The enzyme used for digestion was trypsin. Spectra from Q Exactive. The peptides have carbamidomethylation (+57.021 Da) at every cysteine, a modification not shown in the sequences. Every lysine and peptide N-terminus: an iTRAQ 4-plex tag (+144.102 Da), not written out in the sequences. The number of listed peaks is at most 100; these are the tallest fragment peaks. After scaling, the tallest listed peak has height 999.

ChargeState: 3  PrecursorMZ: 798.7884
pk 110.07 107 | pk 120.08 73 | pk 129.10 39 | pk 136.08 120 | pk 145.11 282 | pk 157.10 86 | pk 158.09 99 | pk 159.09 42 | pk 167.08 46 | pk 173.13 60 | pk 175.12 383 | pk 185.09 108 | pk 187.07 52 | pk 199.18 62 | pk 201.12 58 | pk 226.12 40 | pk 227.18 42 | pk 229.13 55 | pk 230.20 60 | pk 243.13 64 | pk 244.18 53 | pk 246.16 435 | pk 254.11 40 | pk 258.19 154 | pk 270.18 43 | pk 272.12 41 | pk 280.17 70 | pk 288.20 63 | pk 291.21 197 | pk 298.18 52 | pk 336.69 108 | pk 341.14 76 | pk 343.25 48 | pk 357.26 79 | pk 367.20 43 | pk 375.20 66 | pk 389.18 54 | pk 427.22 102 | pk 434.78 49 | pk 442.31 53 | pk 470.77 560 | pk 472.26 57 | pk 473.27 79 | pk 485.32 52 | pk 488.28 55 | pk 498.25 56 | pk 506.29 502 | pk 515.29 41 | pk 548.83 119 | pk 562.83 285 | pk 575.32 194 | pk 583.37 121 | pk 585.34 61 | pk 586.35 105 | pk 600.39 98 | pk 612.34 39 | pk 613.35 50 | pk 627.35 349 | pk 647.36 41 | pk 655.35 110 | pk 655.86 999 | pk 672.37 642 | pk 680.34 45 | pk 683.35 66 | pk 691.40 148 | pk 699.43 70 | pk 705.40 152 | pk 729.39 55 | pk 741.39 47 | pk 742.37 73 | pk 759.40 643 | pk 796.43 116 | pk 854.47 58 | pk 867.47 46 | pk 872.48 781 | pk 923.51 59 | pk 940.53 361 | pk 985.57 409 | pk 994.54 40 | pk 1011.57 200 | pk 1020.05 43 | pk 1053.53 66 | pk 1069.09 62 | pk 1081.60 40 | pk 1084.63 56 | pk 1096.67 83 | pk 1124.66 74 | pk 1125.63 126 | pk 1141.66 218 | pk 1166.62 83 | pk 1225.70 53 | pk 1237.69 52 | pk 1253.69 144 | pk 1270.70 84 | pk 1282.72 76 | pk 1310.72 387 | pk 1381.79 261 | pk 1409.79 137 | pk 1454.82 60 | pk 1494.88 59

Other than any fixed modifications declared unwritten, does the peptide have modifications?
No, none to report.

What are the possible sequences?
LVSRPQDALEGVILSPSLEAR 0.99

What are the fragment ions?
655.86 b11^2, 872.48 y8, 759.40 y7, 672.37 y6, 470.77 b7^2, 506.29 b8^2, 246.16 y2, 985.57 y9, 1310.72 b11, 175.12 y1, 940.53 b7, 627.35 b10^2, 562.83 b9^2, 145.11 tag ion, 1381.79 a12, 1141.66 y11, 1011.57 b8, 575.32 y5, 258.19 b1, 705.40 b12^2, 1253.69 b10, 1409.79 b12, 583.37 b4-NH3, 655.35 y6-NH3, 185.09 int SP, 336.69 y6^2, 427.22 int PSLE, 158.09 y1-NH3, 600.39 b4, 157.10 int GV, 1270.70 y12, 1096.67 a9, 357.26 b2, 1282.72 a11, 341.14 int PQD, 1124.66 b9, 742.37 y7-NH3, 280.17 int LSP-H2O, 375.20 y3, 243.13 int LE, 199.18 int IL-CO, 1069.09 y20^2, 230.20 a1, 173.13 int LS-CO, 1454.82 y14, 923.51 b7-NH3, 854.47 y8-H2O, 201.12 int LS, 1084.63 y10, 498.25 int PSLEA, 229.13 y2-NH3, 488.28 y4, 1225.70 a10, 298.18 int LSP, 187.07 int DA, 741.39 y7-H2O, 167.08 int SP-H2O, 270.18 int GVI, 227.18 int IL, 272.12 int SPS, 994.54 b8-NH3, 226.12 int PQ, 254.11 int SPS-H2O, 129.10 int GV-CO

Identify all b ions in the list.
b1, b2, b4, b7, b8, b9, b10, b11 and b12.

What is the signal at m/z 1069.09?
That peak, m/z 1069.09, is y20^2: the last 20 residues (VSRPQDALEGVILSPSLEAR), charge 2+.

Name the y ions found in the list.
y1, y2, y3, y4, y5, y6, y7, y8, y9, y10, y11, y12, y14 and y20.